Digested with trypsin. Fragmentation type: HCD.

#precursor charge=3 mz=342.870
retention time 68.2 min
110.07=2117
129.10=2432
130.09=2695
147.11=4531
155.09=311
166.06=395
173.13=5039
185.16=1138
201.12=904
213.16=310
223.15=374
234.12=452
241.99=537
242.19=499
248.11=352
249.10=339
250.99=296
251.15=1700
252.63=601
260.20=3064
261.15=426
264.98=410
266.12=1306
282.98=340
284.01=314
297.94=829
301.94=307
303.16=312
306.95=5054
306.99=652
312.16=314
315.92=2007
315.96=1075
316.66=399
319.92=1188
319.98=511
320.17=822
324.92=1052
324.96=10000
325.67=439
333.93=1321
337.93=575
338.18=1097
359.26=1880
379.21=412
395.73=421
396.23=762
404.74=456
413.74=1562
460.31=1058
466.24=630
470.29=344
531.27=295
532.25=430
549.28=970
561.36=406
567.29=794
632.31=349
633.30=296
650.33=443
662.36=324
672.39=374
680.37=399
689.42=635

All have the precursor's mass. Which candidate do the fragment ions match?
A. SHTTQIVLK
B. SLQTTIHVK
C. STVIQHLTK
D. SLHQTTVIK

D; SLHQTTVIK. Matched b and y ions: 4 for A, 5 for B, 2 for C and 12 for D.

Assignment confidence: 0.99
Fragment matches: 173.13 a2 | 147.11 y1 | 260.20 y2 | 130.09 y1-NH3 | 129.10 y1-H2O | 110.07 immonium H | 359.26 y3 | 251.15 internal-LH | 413.74 y7^2 | 266.12 internal-HQ | 185.16 internal-VI-CO | 338.18 b3 | 460.31 y4 | 549.28 b5-H2O | 201.12 b2 | 320.17 b3-H2O | 567.29 b5 | 689.42 y6 | 466.24 b4 | 242.19 y2-H2O | 404.74 y7-H2O^2 | 650.33 b6-H2O | 325.67 b6-H2O^2 | 379.21 internal-LHQ | 561.36 y5 | 223.15 internal-LH-CO | 672.39 y6-NH3 | 470.29 y8^2 | 213.16 internal-VI